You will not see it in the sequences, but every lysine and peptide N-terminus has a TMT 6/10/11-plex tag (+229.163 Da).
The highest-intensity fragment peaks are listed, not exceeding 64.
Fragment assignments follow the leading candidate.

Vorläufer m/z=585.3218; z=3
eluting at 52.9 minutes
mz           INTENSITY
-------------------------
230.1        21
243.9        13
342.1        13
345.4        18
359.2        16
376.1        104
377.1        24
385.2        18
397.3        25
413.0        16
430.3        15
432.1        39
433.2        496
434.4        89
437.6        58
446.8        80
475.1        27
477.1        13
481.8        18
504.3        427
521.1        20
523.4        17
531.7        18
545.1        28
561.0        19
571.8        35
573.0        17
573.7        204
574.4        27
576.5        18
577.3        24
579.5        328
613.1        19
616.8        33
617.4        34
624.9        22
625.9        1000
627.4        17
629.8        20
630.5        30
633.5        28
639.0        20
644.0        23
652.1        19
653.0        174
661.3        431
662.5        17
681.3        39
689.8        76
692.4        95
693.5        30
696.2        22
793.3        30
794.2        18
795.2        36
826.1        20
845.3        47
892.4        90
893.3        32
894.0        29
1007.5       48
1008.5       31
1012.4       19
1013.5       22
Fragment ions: 376.1 = y1 +K | 433.2 = y2 +G | 504.3 = y3 +A | 432.1 = b2 +AM | 545.1 = b3 +L | 692.4 = b4 +F | 793.3 = b5 +T | 892.4 = b6 +V | 446.8 = b6++ | 1007.5 = b7 +D | 625.9 = b9++ +NE | 661.3 = b10++ +A | 689.8 = b11++ +G | 437.6 = b6-H2O++ | 616.8 = b9-H2O++ | 579.5 = prec-H2O+++ | 377.1 = y1 isotope | 434.4 = y2 isotope | 693.5 = b4 isotope | 794.2 = b5 isotope | 893.3 = b6 isotope | 1008.5 = b7 isotope
Candidate: AMLFTVDNEAGK
How sure: confident
Formula: C72[13C]8H130N16[15N]2O23S; Intensity explained: 74%; Backbone bonds with an ion: 9 of 11; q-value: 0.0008; Species: Homo sapiens; Cleavage: one end was not made by the enzyme; Order not fixed by the main ion series: A1-M2, N8-E9

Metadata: The sample was prepared from Homo sapiens. The sample: material: nuclear lysate; extract: streptavidin enrichment of biotin-tagged chromatin proteins. The peptides come from proteins digested with trypsin. Instrument: LTQ Orbitrap; fragmentation: CID. The fragment scans are low resolution (about ±0.5 m/z).